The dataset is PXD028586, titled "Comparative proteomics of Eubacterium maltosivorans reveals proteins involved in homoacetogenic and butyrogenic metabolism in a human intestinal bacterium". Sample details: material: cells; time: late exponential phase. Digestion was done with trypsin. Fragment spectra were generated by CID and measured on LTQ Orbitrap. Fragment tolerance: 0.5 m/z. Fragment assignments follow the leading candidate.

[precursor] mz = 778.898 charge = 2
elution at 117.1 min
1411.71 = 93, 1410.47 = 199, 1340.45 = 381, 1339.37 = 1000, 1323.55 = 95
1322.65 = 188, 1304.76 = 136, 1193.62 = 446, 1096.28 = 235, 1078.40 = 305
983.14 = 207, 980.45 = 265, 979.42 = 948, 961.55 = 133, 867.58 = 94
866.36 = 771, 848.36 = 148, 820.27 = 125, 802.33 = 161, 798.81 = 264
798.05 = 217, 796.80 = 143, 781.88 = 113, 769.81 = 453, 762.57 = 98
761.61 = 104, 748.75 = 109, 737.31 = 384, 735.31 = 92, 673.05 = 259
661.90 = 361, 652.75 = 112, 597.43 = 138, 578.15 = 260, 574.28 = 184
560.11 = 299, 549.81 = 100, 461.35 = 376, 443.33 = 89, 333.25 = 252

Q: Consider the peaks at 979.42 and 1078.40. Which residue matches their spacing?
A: They sit 98.98 apart, and that matches valine (V) (residue mass 99.07).

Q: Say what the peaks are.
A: y3 +DAK = 333.25, y4 +K = 461.35, y5 +L = 574.28, y6 +Y = 737.31, y7 +E = 866.36, y8 +L = 979.42, y9 +V = 1078.40, y10 +D = 1193.62, y10++ = 597.43, y11 +E = 1322.65, y11++ = 661.90, y12++ +F = 735.31, b5 = 578.15, b7 +LE = 820.27, b8 +Y = 983.14, b9 +L = 1096.28, b11 +KD = 1339.37, b12 +A = 1410.47, y7-H2O = 848.36, y11-H2O++ = 652.75, b5-H2O = 560.11, b7-H2O = 802.33, precursor-H2O++ = 769.81, y8 isotope = 980.45, y11 isotope = 1323.55, b11 isotope = 1340.45

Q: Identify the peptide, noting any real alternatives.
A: SFEDVLEYLKDAK
Conf.: very high

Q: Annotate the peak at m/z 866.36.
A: m/z 866.36: y7, the last 7 residues (EYLKDAK), charge 1+.

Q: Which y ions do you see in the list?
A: y3, y4, y5, y6, y7, y8, y9, y10, y11 and y12.